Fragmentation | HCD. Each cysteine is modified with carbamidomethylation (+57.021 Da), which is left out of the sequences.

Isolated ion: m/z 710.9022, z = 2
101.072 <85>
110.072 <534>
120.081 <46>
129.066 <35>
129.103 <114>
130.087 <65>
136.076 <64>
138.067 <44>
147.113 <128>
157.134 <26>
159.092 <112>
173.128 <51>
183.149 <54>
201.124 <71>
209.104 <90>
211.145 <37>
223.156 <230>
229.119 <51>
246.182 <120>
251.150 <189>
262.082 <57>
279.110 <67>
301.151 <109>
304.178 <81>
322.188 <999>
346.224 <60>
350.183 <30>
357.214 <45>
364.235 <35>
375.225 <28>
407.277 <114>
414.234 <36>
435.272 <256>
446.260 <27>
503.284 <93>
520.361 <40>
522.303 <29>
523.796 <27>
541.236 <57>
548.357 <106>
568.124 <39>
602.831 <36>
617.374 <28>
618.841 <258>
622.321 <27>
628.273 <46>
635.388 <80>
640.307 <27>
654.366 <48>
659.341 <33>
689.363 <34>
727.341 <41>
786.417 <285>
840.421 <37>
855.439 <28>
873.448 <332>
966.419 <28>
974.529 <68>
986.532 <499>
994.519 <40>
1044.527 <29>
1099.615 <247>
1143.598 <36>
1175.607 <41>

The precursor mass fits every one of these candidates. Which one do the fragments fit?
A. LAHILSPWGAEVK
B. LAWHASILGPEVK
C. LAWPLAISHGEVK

The peptide is LAHILSPWGAEVK (A). The number of matched b and y ions is 17 for A, 7 for B and 7 for C.

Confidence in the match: 0.99
Matched peaks: 101.07 [internal-GA-CO], 110.07 [Imm-H], 129.07 [internal-GA], 129.10 [y1-H2O], 130.09 [y1-NH3], 147.11 [y1], 157.13 [a2], 159.09 [Imm-W], 173.13 [internal-LS-CO], 201.12 [internal-LS], 209.10 [internal-AH], 223.16 [internal-HI-CO], 229.12 [internal-EV], 246.18 [y2], 251.15 [internal-HI], 304.18 [b3-H2O], 322.19 [b3], 357.21 [y3-H2O], 364.24 [internal-HIL], 375.23 [y3], 407.28 [a4], 435.27 [b4], 446.26 [y4], 503.28 [y5], 520.36 [a5], 523.80 [b10(2+)], 548.36 [b5], 617.37 [b6-H2O], 618.84 [y11(2+)], 635.39 [b6], 640.31 [internal-PWGAEV], 654.37 [y12(2+)], 689.36 [y6], 786.42 [y7], 855.44 [y8-H2O], 873.45 [y8], 986.53 [y9], 1099.62 [y10]